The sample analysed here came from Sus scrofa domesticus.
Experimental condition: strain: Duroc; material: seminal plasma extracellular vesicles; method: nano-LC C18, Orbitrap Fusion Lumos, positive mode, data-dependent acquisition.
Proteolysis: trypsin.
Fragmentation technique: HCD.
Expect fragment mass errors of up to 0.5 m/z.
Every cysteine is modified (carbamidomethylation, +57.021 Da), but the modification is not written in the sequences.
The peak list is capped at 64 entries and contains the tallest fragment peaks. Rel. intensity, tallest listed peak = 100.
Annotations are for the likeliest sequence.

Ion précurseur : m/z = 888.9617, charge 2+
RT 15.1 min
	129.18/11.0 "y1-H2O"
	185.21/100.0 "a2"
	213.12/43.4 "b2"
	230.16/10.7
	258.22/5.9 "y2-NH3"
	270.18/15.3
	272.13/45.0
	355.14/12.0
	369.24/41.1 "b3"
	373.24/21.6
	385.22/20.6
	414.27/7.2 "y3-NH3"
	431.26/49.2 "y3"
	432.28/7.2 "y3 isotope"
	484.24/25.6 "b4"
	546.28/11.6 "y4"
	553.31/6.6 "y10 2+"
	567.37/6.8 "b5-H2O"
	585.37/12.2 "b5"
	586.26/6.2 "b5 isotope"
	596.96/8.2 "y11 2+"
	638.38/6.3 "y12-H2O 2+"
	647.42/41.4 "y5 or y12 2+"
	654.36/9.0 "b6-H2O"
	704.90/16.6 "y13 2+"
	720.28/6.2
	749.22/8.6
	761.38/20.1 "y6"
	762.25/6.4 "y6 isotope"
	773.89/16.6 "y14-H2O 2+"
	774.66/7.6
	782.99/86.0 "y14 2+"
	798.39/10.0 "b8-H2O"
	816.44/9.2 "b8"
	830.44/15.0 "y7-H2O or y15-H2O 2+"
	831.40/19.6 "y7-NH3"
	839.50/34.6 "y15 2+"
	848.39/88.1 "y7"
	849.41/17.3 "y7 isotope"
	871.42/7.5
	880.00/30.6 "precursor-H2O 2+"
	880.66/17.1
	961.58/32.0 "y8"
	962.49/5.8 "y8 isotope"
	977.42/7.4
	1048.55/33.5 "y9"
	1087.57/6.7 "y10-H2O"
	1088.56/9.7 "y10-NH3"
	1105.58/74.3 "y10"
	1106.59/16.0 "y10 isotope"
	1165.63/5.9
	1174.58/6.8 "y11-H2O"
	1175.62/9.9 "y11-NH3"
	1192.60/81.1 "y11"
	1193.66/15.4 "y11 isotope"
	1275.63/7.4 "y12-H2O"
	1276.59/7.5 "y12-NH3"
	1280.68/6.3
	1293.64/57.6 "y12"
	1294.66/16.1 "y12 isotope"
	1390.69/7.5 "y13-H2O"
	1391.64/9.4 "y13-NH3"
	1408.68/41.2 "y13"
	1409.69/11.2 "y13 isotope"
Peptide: VIK(fo)DTSGSISNTDRQK (strong)
Modified residues: formylation on K3; Chemical formula: C72H125N23O29; Calculated mass: 1775.9014 Da; Explained intensity: 86%; Bond coverage: 12 of 15; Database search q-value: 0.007; Measured neutral mass: 1775.909 Da; Order not fixed by the main ion series: N11-T12, R14-K16